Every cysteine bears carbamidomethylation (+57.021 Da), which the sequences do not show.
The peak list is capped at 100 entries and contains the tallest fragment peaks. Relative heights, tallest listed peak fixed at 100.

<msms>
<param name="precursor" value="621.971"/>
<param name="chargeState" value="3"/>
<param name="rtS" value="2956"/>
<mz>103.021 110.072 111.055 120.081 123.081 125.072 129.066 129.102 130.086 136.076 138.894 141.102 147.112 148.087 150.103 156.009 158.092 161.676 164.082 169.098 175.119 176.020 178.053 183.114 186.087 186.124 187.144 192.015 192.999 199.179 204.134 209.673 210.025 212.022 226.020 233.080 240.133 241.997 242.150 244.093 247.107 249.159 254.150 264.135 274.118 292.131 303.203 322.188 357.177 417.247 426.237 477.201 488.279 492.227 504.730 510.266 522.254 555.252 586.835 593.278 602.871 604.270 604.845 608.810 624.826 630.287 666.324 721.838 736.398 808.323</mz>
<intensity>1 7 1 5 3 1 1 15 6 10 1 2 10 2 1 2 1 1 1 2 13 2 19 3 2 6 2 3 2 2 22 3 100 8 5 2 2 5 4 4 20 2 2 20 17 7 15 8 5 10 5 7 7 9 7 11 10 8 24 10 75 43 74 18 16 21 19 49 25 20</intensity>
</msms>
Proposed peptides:
1. QYIQDASGHQTFANVGK (0.99)
PTMs: none | Molecular formula: C81H122N24O27 | Monoisotopic mass: 1862.8911 Da | Bonds covered: 9 of 16 | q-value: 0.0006 | Protein: Uncharacterized protein (CHLRE_03g206750v5, A0A2K3DYY4) | Position in protein: 131-147 | Species: Chlamydomonas reinhardtii | Measured neutral mass: 1862.891 Da | Residues whose order the peaks leave open: Q1-Y2, I3-Q4, A6-Q10, T11-F12
Peak annotations: 147.112 (y(1)); 204.134 (y(2)); 303.203 (y(3)); 417.247 (y(4)); 488.279 (y(5)); 736.398 (y(7)); 608.810 (y(12)^2); 666.324 (y(13)^2); 292.131 (b(2)); 129.102 (y(1)-H2O); 130.086 (y(1)-NH3); 186.124 (y(2)-H2O); 721.838 (y(14)-NH3^2); 274.118 (b(2)-H2O); 630.287 (b(5)-H2O); 264.135 (a(2)); 357.177 (internal IQD); 110.072 (imm. H); 120.081 (imm. F); 136.076 (imm. Y)

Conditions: The material is from Chlamydomonas reinhardtii. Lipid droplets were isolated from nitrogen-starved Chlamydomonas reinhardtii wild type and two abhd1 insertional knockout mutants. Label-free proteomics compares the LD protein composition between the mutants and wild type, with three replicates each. Sample details: material: isolated lipid droplets; treatment: nitrogen starvation; genotype: abhd1-2 knockout. The peptides result from digestion with trypsin. The instrument was Q Exactive HF.